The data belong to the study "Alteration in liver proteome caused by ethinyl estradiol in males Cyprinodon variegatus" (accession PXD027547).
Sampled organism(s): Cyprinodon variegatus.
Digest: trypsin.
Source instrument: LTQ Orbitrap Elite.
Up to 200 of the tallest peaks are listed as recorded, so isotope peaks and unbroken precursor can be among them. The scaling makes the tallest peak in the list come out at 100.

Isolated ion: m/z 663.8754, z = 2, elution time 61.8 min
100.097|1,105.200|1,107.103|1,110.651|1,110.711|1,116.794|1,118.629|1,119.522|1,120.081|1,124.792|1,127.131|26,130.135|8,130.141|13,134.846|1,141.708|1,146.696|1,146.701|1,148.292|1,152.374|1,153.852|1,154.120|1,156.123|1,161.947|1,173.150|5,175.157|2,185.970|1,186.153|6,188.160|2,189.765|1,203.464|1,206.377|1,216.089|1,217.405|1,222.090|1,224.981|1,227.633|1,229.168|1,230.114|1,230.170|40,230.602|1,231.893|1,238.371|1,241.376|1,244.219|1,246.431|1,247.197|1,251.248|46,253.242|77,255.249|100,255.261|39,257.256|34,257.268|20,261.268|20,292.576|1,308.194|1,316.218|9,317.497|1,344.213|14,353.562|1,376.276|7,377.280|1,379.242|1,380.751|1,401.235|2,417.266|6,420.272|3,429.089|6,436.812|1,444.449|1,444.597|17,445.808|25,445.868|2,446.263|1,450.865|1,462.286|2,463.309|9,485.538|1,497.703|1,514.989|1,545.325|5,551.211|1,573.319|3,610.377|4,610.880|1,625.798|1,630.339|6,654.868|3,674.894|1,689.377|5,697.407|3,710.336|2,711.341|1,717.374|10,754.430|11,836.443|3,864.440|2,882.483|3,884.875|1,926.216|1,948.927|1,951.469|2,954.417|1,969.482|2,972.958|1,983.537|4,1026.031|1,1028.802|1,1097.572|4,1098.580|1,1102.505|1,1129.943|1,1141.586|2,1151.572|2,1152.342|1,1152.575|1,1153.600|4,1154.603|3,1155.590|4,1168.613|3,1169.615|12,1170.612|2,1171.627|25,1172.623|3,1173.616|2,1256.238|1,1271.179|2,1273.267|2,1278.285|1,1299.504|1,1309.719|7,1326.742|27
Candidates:
* (+229.16)-SAGNASFSK(+229.16)	0.90
Mods: a TMT 6/10/11-plex tag on the N-terminus and a TMT 6/10/11-plex tag on K9
Chemical formula: C52[13C]8H97N13[15N]2O18
Error: +1.3 ppm
Explained intensity: 23%
Cleavages seen: 5 of 8
Measured neutral mass: 1325.736 Da
Fragment annotation: imm F = 120.08, tag reporter = 127.13, tag reporter = 130.14, tag reporter = 130.14, whole tag = 230.17, y(1)+ = 376.28, y(1)+ isotope = 377.28, a(3)+ = 417.27, y(2)+ = 463.31, y(3)+ = 610.38, b(5)+ = 630.34, precursor-H2O++ = 654.87, a(6)+ = 689.38, y(4)+ = 697.41, b(6)+ = 717.37, a(7)+ = 836.44, b(7)+ = 864.44, y(6)+ = 882.48, b(8)+ = 951.47, precursor+ = 1326.74